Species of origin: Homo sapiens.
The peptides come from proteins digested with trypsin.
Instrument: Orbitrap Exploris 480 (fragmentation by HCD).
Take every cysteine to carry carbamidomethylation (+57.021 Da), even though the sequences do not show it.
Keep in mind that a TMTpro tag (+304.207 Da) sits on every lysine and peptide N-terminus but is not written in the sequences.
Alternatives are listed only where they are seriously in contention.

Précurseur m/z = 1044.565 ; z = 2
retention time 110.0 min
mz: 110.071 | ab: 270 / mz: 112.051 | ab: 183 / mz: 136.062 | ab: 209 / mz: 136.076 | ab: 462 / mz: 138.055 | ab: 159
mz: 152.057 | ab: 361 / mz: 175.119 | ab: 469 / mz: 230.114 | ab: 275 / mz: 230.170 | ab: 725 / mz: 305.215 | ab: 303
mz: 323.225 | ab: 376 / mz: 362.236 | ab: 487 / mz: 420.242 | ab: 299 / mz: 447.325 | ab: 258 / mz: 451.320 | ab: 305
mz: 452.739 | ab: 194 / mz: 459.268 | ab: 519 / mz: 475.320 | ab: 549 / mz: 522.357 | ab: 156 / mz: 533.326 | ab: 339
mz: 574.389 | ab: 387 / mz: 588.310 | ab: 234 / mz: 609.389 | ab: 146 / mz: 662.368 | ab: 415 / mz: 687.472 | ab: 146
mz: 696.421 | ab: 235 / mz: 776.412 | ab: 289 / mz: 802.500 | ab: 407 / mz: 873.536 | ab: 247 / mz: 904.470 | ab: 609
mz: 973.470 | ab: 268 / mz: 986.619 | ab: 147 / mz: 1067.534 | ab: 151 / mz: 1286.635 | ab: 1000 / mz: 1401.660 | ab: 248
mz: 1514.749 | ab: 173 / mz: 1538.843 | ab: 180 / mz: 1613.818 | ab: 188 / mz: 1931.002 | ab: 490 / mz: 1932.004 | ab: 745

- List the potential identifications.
  GIVLDALEQQEEGINR [high]

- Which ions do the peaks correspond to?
  175.119,y1
459.268,y4
588.310,y5
973.470,y8
1286.635,y11
1401.660,y12
1514.749,y13
1613.818,y14
362.236,b1
475.320,b2
574.389,b3
687.472,b4
802.500,b5
873.536,b6
986.619,b7
447.325,a2
305.215,tag ion

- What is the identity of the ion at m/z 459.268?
  The signal at m/z 459.268 is annotated y4: the last 4 residues (GINR), charge 1+.

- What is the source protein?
  PRA1 family protein 3 (ARL6IP5, O75915), residues 163 to 178.

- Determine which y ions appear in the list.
  y1, y4, y5, y8, y11, y12, y13 and y14.

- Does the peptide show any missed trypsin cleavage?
  No, none.